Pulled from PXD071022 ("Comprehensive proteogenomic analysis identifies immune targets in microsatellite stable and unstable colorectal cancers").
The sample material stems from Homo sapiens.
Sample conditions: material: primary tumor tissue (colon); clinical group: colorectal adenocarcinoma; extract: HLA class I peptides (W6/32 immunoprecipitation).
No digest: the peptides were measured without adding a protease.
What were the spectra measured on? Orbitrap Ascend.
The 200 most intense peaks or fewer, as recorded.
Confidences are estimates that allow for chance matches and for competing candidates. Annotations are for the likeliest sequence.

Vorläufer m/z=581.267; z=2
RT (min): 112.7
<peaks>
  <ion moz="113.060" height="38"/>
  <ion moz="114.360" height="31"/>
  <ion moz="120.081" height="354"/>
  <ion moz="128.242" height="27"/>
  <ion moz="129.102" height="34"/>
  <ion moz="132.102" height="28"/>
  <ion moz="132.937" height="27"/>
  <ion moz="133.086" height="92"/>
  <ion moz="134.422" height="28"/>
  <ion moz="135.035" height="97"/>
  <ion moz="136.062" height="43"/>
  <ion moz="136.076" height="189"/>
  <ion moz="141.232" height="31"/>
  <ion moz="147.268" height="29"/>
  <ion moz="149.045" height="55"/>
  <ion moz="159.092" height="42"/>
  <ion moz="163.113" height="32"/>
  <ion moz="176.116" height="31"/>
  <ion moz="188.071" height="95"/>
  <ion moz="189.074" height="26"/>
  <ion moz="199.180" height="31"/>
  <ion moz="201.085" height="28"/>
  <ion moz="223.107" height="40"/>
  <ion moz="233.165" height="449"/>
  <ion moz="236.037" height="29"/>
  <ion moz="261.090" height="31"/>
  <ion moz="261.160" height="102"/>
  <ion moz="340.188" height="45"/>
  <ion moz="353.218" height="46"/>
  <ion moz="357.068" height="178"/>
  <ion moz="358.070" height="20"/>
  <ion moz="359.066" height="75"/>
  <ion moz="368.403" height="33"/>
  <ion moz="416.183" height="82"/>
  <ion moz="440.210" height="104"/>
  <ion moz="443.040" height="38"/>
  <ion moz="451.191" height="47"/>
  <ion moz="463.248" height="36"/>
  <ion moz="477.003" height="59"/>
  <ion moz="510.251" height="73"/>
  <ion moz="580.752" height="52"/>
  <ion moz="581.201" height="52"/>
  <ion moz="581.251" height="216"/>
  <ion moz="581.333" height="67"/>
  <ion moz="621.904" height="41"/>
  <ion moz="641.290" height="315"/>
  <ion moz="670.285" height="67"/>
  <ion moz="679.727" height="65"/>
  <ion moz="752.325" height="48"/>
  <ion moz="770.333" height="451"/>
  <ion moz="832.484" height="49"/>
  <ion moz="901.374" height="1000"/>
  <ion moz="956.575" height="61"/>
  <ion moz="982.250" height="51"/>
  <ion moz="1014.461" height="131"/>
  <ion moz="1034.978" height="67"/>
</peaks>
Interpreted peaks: y4 at 510.251; y5 +M at 641.290; y6 +E at 770.333; y7 +M at 901.374; y7²⁺ at 451.191; y8 +L at 1014.461; b2 +FL at 261.160; y6-H2O at 752.325; a2 at 233.165; int. ME at 261.090; imm. F at 120.081
Best hit: FLMEMGFRM (very strong, 99%)
PTMs: none
Elemental formula: C52H80N12O12S3
Calculated mass: 1160.5181 Da
Matched intensity: 54%
Backbone bonds with an ion: 5 of 8
Measured neutral mass: 1160.519 Da